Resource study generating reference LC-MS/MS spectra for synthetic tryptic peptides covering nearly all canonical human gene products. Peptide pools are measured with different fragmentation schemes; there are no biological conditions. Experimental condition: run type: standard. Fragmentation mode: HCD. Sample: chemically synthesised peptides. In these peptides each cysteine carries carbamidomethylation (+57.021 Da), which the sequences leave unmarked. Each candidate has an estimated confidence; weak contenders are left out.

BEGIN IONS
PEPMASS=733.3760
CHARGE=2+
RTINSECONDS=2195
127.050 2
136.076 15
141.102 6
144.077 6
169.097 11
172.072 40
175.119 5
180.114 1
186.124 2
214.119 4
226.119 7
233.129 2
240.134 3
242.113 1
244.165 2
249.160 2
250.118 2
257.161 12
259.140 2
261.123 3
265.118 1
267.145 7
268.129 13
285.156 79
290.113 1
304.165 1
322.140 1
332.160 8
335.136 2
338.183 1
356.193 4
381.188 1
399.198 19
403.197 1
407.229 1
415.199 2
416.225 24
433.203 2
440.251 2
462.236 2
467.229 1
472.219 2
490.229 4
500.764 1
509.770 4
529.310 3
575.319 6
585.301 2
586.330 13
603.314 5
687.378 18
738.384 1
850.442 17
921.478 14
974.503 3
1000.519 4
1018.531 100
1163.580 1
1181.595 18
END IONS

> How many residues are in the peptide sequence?
It contains 14 residues.

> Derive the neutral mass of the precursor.
1464.737 Da, where the mass equals 2 times (m/z − 1.00728).

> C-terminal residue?
R, arginine.

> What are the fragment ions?
immonium Y (136.08), internal PA-CO (141.10), a2 (144.08), internal PA (169.10), b2 (172.07), y1 (175.12), internal YP-CO (233.13), internal PGS (242.11), a3 (257.16), internal YP (261.12), internal YT (265.12), b3-H2O (267.15), b3-NH3 (268.13), b3 (285.16), internal YTG (322.14), internal YPA (332.16), y4-NH3 (399.20), y4 (416.23), internal PAYTG (490.23), y10-H2O 2+ (500.76), y10 2+ (509.77), y5 (529.31), y6 (586.33), internal PAYTGL (603.31), y7 (687.38), y8 (850.44), y9 (921.48), y10-H2O (1000.52), y10 (1018.53), y11-H2O (1163.58), y11 (1181.60)

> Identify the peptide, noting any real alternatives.
1) NGLYPAYTGLPGSR, secure, 99%